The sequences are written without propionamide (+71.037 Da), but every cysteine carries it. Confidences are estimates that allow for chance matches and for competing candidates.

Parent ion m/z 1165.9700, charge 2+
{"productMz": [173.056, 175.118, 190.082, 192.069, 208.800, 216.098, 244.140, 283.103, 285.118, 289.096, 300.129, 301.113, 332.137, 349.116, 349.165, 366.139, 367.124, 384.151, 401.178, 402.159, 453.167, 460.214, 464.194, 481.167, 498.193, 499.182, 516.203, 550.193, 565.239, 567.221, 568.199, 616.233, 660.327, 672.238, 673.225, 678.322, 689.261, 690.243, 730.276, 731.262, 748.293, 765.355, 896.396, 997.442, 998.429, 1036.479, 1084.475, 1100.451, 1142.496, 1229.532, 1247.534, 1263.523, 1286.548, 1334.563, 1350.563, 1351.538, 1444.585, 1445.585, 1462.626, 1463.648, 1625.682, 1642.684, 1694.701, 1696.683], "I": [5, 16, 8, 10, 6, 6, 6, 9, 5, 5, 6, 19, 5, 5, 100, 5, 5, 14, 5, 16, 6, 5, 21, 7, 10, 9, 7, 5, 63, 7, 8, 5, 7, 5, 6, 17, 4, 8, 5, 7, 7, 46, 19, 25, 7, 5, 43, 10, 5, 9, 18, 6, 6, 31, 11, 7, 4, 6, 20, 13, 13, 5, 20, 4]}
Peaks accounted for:
173.06 b2
175.12 y1
216.10 int. TN
283.10 b3-H2O
289.10 int. NC
301.11 b3
332.14 y2-NH3
349.17 y2
384.15 b4-H2O
401.18 int. GQTN
402.16 b4
464.19 y3
498.19 b5-H2O
499.18 b5-NH3
516.20 b5
565.24 y4
672.24 b6-H2O
673.23 b6-NH3
678.32 y5
690.24 b6
765.36 y6
1263.52 y10
1350.56 y11
Interpretation: N(deam)GQTNCYQSYSTM(ox)SITDCR
Chance of being right: 0.95
Chemical formula: C92H143N27O38S3; Theoretical neutral mass: 2329.9249 Da; Precursor error: +0.2 ppm; Matched intensity: 51%; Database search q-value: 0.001; Source protein: Ribonuclease pancreatic (RNASE1, P61823); Protein positions: 93-111; Measured neutral mass: 2329.925 Da; Order taken from the database: N1-G2, Y7-Q8, Y10-M13

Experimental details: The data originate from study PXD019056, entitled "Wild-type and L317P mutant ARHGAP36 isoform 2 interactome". Sample species: Mus musculus. The sample: strain: NIH-3T3; material: fibroblast cells; treatment: retroviral transduction of ARHGAP36-LAP; time: 24 hours after transduction; medium: DMEM with 10% calf serum; extract: LAP tandem affinity purification (anti-GFP and S-protein beads), on-bead digest. Proteins were subjected to digestion with trypsin.